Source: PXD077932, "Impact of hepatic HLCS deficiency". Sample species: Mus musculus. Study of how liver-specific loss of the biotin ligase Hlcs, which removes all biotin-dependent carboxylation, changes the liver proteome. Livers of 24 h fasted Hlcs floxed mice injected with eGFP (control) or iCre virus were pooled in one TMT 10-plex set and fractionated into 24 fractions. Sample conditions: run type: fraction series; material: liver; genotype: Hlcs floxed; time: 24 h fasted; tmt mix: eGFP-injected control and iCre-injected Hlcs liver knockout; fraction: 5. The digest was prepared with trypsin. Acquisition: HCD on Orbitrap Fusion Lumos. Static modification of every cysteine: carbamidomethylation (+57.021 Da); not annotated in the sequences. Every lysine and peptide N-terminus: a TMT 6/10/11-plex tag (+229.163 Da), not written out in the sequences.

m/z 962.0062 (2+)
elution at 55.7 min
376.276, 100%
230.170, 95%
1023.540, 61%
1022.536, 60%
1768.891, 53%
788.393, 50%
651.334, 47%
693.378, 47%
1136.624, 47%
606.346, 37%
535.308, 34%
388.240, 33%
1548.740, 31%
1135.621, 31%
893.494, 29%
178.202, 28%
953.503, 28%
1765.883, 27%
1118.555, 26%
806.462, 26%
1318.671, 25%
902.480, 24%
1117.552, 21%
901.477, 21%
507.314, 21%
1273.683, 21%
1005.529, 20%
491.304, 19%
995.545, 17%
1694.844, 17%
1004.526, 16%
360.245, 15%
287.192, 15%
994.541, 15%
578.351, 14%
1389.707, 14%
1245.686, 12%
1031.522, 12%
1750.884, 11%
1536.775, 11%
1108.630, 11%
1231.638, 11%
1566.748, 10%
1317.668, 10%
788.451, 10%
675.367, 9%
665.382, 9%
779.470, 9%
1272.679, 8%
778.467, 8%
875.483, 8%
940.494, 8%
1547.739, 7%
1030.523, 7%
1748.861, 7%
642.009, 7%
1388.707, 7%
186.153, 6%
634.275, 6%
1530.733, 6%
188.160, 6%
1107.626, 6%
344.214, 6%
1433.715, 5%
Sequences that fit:
- GTFASLSELHCDK (99%)
PTMs: only the fixed ones; Formula: C78[13C]8H137N19[15N]2O26S; Precursor mass error: +0.3 ppm; Matched intensity: 68%; Bonds covered: 12 of 12; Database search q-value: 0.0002
Peak identities:
376.276, 100% "y1"
230.170, 95% "tag ion"
1023.540, 61% "b8 iso1"
1022.536, 60% "b8"
1768.891, 53% "?"
788.393, 50% "y4"
651.334, 47% "y3"
693.378, 47% "b5"
1136.624, 47% "?"
606.346, 37% "b4"
535.308, 34% "b3"
388.240, 33% "b2"
1548.740, 31% "?"
1135.621, 31% "b9"
893.494, 29% "b7"
178.202, 28% "?"
953.503, 28% "?"
1765.883, 27% "?"
1118.555, 26% "y7 iso1"
806.462, 26% "b6"
1318.671, 25% "?"
902.480, 24% "y5 iso1"
1117.552, 21% "y7"
901.477, 21% "y5"
507.314, 21% "a3"
1273.683, 21% "?"
1005.529, 20% "?"
491.304, 19% "y2"
995.545, 17% "a8 iso1"
1694.844, 17% "?"
1004.526, 16% "b8-18"
360.245, 15% "a2"
287.192, 15% "b1"
994.541, 15% "a8"
578.351, 14% "a4"
1389.707, 14% "?"
1245.686, 12% "?"
1031.522, 12% "?"
1750.884, 11% "?"
1536.775, 11% "?"
1108.630, 11% "?"
1231.638, 11% "?"
1566.748, 10% "?"
1317.668, 10% "y9"
788.451, 10% "b6-18"
675.367, 9% "b5-18"
665.382, 9% "a5"
779.470, 9% "?"
1272.679, 8% "b10"
778.467, 8% "a6"
875.483, 8% "b7-18"
940.494, 8% "?"
1547.739, 7% "b12"
1030.523, 7% "y6"
1748.861, 7% "?"
642.009, 7% "?"
1388.707, 7% "y10"
186.153, 6% "?"
634.275, 6% "?"
1530.733, 6% "?"
188.160, 6% "?"
1107.626, 6% "a9"
344.214, 6% "?"
1433.715, 5% "?"